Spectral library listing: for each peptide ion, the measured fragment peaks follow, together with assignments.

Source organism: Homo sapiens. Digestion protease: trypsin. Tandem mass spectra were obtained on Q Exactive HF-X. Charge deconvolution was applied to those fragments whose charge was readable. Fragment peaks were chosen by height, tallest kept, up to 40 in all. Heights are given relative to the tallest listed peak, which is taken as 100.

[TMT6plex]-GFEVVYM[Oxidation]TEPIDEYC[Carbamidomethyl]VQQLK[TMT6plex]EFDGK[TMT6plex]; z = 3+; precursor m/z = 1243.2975
136.0760 14 Imm-Y
183.1496 10
230.1708 68 intact tag
287.1924 14 b1
326.1721 18 internal-PID
376.2765 9 y1
406.2661 16 a2
433.2982 100 y2
434.2615 14 b2
455.2146 15 internal-EPID
535.3091 16 a3
548.3256 12 y3
563.3041 75 b3
634.3777 22 a4
662.3729 81 b4
695.3942 14 y4
733.4464 17 a5
761.4417 85 b5
824.4371 15 y5
896.5104 24 a6
924.5053 44 b6
1007.5429 16 b7-CH4SO
1071.5409 8 b7
1181.6967 23 y6
1219.6219 8
1237.6320 20 precursor-NH3+++
1294.7809 17 y7
1301.6299 12 b9
1422.8394 12 y8
1533.8749 8 y9-NH3
1550.8979 14 y9
1649.9681 9 y10
1809.9958 10 y11
1973.0596 11 y12
2102.1050 16 y13
2218.1538 8
2427.2683 29 y16
2557.3145 7
3646.8850 8
3664.8955 43
Estimated probability: 99%

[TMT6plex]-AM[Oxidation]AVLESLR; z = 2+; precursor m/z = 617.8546
102.0552 8 Imm-E
110.0715 19
112.0872 5 Imm-R-NH3
120.0811 9
136.0761 10
158.0929 10 y1-NH3
173.1290 7
175.1195 42 y1
186.1535 4
188.1602 5
201.1240 5
230.1710 65 intact tag
248.1815 5
271.1761 6 y2-NH3
273.2139 19 a1
288.2041 5 y2
301.2082 11 b1
306.2109 6
358.2102 5 y3-NH3
375.2361 17 y3
376.2769 11
455.2830 11 b3-CH4SO
500.3409 6
519.2814 4 b3
554.3519 20 b4-CH4SO
558.2897 9
667.4362 11 b5-CH4SO
785.4560 6
787.4700 11 y7
796.4796 11 b6-CH4SO
870.5083 9 y8-CH4SO
883.5117 6 b7-CH4SO
913.5148 5
941.5458 6
1012.5800 21
1015.5893 34
1128.6606 5
1170.7083 100
1219.6827 6
1234.6981 9
Estimated probability: 99%